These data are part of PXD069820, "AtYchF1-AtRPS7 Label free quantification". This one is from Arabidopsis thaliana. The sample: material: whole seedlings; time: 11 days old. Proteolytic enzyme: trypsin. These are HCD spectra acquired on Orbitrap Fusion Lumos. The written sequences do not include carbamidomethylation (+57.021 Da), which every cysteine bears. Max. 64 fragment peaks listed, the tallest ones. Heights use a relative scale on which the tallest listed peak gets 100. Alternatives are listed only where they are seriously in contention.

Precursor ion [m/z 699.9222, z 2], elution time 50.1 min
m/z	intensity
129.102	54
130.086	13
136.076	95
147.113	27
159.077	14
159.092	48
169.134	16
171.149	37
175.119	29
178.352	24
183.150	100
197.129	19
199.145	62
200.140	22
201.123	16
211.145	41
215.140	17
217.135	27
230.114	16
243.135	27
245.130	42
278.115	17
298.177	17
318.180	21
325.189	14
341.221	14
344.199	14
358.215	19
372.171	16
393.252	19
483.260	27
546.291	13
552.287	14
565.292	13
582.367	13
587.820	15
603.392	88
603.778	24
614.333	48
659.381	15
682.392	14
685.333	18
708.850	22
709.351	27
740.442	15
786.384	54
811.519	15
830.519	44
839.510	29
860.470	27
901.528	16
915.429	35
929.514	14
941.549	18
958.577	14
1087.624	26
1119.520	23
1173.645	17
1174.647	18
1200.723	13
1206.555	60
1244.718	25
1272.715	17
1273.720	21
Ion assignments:
147.113	y1 +K
393.252	y3 +FV
603.392	y5 +PI
830.519	y8 +GAV
958.577	y9 +Q
1087.624	y10 +E
199.145	b2 +VV
129.102	y1-H2O
130.086	y1-NH3
941.549	y9-NH3
171.149	a2
Top hit: VVIEQGAVPIFVK
Confidence: 99%
Close rivals: none
Modified residues: none | Chemical formula: C67H111N15O17 | Precursor mass error: +1.2 ppm | Matched intensity: 23% | Bond coverage: 7 of 12 | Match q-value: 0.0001 | Measured neutral mass: 1397.830 Da